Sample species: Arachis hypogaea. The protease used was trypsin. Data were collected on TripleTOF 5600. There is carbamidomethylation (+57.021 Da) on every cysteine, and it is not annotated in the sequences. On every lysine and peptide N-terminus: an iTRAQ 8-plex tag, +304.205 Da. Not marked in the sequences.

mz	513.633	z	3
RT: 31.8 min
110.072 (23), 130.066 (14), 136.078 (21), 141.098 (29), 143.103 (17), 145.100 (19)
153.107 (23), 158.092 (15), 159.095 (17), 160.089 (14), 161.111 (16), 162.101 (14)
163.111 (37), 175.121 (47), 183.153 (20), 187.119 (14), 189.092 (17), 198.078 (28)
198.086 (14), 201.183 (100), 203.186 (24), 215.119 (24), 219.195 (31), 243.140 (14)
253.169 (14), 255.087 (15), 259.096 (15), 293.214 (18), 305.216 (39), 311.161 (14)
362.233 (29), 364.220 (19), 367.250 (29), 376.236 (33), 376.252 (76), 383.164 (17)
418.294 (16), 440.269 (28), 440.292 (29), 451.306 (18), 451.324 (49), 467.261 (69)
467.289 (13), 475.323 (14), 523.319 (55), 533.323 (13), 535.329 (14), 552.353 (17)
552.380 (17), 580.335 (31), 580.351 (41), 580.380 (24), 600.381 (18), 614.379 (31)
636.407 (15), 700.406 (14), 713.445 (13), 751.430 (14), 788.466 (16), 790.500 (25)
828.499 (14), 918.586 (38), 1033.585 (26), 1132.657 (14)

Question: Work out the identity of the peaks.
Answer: 175.121 y1 | 600.381 y5 | 788.466 y7 | 376.252 b1 | 523.319 b2 | 636.407 b3 | 751.430 b4 | 158.092 y1-NH3 | 305.216 tag ion

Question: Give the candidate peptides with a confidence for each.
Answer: AFIDSTIQLAR (confidence 99%)

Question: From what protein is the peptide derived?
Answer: GH18 domain-containing protein (Ahy_A01g001338, A0A445EMV1), residues 118 to 128 (shared; other genes: 1).

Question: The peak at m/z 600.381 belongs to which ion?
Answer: The peak at m/z 600.381 belongs to y5, i.e. the last 5 residues (IQLAR), charge 1+.

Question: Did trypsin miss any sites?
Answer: No, none.